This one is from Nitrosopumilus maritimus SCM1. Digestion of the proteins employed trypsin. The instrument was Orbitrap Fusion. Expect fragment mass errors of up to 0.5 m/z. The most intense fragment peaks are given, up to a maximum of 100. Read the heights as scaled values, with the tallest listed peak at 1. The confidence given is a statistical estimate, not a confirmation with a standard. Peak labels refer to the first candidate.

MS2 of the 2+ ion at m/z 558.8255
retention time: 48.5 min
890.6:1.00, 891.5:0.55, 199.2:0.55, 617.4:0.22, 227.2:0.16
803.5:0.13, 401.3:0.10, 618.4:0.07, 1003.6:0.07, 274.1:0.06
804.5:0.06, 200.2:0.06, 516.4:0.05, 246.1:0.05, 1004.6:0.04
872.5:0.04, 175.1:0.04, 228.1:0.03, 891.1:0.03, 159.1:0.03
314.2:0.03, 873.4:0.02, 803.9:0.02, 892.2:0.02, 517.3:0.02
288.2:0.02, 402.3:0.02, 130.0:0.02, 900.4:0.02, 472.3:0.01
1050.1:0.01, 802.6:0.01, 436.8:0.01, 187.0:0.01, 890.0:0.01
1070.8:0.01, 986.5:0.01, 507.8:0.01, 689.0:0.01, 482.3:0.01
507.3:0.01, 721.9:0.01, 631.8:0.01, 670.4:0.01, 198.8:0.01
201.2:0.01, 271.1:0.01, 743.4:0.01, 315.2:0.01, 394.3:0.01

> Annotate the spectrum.
y1 +R at 175.1, y3 +LL at 401.3, y4 +D at 516.4, y5 +T at 617.4, y6 +W at 803.5, y7 +S at 890.6, y8 +I at 1003.6, b2 +LI at 227.2, b3 +S at 314.2, y7-H2O at 872.5, a2 at 199.2, imm(W) at 159.1, y3+i at 402.3, y4+i at 517.3, y5+i at 618.4, y7-H2O+i at 873.4, y8+i at 1004.6

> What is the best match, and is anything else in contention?
LISWTDLLR
Posterior probability: 99%